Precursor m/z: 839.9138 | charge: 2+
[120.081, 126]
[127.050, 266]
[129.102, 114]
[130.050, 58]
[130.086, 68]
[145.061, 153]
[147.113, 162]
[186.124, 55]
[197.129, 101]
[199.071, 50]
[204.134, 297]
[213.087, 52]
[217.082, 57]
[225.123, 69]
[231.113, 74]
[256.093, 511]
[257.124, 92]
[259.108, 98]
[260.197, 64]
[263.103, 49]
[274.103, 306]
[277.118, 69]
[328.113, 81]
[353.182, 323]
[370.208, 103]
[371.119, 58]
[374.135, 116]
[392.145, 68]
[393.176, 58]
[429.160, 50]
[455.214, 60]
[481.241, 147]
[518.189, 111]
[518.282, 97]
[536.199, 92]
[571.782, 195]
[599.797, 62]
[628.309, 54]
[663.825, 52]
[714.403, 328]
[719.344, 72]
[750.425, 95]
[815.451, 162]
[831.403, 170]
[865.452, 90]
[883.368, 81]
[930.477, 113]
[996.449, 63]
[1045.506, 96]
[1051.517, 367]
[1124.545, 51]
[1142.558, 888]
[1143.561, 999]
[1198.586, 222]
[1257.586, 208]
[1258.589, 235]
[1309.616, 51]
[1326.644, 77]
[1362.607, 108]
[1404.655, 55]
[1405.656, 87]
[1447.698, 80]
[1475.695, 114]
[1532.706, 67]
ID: [Gln->pyro-Glu]-QIQQFGEDRYGGIGK
Certainty: high, 99%
Other possibilities: none close
PTMs: cyclisation to pyroglutamate on the N-terminus
Formula: C74H111N21O24
Explained intensity: 34%
Cleavages seen: 9 of 14
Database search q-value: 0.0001
Taxon: Synechocystis sp.
Neutral mass: 1677.813 Da
Stretches of unproven order: Q1-I2, G6-E7, R9-G12
Labelled peaks: [(1051.517, "y10"), (353.182, "b3"), (204.134, "y2"), (1198.586, "y11"), (831.403, "prec-NH3++"), (147.113, "y1"), (481.241, "b4"), (120.081, "Imm-F"), (129.102, "y1-H2O"), (1475.695, "b13"), (1362.607, "b12"), (370.208, "int IQQ"), (197.129, "a2"), (750.425, "y7"), (865.452, "y8"), (1447.698, "a13"), (1326.644, "y12"), (719.344, "y13-NH3++"), (225.123, "b2"), (130.086, "y1-NH3"), (1532.706, "b14"), (599.797, "y11++"), (186.124, "y2-H2O"), (628.309, "b5"), (663.825, "y12++"), (1309.616, "y12-NH3")]
Probably co-isolated: GSEFDPDDTPVEEIK, 2+, precursor 839.38. Ions: b2 145.061, y2 260.197, b3 274.103, y4 518.282, b5 536.199, y6 714.403, y7 815.451, y8 930.477, y9 1045.506, y10 1142.558, y11 1257.586, y12 1404.655

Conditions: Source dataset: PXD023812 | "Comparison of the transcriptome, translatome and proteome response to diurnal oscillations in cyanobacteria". Sample origin: Synechocystis sp. PCC 6803 substr. GT-I. Recorded for this sample: strain: PCC 6803 substrain GT-I; material: cells; medium: BG-11; setting: turbidostat photobioreactor, artificial day-night light regime, 7% CO2. The peptides come from proteins digested with trypsin. Tandem mass spectra were obtained on Q Exactive HF by means of HCD fragmentation.